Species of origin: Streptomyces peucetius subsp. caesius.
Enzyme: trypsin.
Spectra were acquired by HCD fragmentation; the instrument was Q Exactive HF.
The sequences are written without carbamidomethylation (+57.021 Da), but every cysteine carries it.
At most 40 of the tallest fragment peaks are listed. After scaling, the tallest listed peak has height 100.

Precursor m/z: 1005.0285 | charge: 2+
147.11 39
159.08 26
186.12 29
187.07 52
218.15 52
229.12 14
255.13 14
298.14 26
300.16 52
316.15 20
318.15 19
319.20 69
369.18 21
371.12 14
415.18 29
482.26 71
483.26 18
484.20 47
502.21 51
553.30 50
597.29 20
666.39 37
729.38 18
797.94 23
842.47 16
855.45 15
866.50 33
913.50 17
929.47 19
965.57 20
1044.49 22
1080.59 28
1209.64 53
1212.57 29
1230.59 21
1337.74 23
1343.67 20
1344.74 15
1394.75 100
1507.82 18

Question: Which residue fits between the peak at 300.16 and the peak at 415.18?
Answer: The gap amounts to 115.02; the matching residue is aspartate (D) at residue mass 115.03.

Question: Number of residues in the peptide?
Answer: 19 residues.

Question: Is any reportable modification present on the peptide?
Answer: Nope.

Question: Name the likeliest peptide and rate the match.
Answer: DALDSIGKEDVSILAYTAK (very strong, 99%)

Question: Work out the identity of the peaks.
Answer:
y1	147.11
y2	218.15
y3	319.20
y4	482.26
y5	553.30
y6	666.39
y8	866.50
y9	965.57
y10	1080.59
y11	1209.64
y12	1337.74
y13	1394.75
y14	1507.82
y15++	797.94
y16++	855.45
b2	187.07
b3	300.16
b4	415.18
b5	502.21
b9	929.47
b10	1044.49
b12	1230.59
b13	1343.67
b5-H2O	484.20
b6-H2O	597.29
b12-H2O	1212.57
a2	159.08
internal-GK	186.12
internal-LD	229.12
internal-LDS-H2O	298.14
internal-LDS	316.15

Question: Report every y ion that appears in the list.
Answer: y1, y2, y3, y4, y5, y6, y8, y9, y10, y11, y12, y13, y14, y15 and y16.